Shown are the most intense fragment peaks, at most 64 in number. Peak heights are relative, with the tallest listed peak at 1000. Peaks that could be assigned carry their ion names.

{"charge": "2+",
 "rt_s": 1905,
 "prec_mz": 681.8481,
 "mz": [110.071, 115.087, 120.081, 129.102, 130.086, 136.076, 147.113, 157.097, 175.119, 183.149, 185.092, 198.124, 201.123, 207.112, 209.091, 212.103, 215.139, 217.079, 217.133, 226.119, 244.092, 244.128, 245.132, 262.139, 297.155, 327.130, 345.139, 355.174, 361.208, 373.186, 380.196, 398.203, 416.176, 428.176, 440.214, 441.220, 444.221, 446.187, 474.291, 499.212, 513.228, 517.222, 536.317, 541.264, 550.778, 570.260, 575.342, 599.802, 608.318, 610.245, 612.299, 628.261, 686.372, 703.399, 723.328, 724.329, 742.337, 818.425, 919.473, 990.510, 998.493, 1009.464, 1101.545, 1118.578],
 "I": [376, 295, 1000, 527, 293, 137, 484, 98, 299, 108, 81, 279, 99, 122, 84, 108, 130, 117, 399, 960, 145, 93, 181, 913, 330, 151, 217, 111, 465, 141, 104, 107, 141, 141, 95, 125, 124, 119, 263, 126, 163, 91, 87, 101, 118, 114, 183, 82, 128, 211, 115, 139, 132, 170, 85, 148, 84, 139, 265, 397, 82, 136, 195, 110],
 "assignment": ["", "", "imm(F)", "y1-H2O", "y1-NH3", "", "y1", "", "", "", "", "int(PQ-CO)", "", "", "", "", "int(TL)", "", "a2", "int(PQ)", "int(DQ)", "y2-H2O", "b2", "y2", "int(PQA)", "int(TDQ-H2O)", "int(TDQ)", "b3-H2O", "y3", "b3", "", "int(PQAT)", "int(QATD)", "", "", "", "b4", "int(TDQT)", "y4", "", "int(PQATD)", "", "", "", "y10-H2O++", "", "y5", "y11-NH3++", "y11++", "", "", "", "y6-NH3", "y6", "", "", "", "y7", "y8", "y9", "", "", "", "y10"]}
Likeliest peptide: FPQATDQTLVDK (99%)
Elemental formula: C60H95N15O21; Mass error: -0.8 ppm; Matched intensity: 70%; Backbone bonds with an ion: 11 of 11; Neutral mass: 1361.682 Da; Order taken from the database: none

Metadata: Sample conditions: run type: standard. For these spectra the fragmentation method was HCD. The peptides are synthetic standards.